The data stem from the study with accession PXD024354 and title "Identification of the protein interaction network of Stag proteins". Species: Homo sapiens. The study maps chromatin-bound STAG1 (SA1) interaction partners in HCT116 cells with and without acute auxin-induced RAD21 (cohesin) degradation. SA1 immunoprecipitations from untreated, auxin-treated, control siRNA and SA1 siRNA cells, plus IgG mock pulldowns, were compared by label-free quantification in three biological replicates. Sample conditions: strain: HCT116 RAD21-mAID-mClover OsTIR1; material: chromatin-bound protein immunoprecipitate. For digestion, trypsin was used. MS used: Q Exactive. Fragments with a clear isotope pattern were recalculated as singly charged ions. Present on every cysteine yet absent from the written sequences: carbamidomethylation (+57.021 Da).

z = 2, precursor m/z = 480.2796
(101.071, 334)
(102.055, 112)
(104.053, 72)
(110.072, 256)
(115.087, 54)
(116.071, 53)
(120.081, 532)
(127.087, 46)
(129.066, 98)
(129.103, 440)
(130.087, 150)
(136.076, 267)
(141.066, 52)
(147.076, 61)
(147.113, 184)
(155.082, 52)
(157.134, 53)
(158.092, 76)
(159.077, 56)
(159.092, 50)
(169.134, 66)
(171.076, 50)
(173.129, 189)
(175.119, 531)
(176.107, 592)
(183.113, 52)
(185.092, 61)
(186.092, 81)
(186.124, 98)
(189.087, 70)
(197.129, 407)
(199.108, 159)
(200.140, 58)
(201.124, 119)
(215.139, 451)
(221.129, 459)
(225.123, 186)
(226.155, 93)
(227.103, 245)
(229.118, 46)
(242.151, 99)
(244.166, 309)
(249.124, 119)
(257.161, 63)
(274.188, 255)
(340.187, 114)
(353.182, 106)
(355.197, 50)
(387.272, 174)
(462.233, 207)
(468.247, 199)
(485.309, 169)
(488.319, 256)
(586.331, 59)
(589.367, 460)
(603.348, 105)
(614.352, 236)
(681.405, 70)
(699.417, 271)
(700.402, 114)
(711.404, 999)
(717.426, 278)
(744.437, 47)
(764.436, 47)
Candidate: ELQTTLVR (99%)
Elemental formula: C41H74N12O14 | Precursor mass error: -0.1 ppm | Bonds covered: 6 of 7 | Protein match: Small subunit processome component 20 homolog (UTP20, O75691) | Residues: 1887-1894 | Precursor neutral mass: 958.545 Da
What each peak is:
175.12: y1
589.37: y5
215.14: a2
101.07: immonium Q
717.43: y6
699.42: y6-H2O
488.32: y4
274.19: y2
225.12: b2-H2O
387.27: y3
700.40: y6-NH3
102.06: a1
353.18: b3-H2O
158.09: y1-NH3
257.16: y2-NH3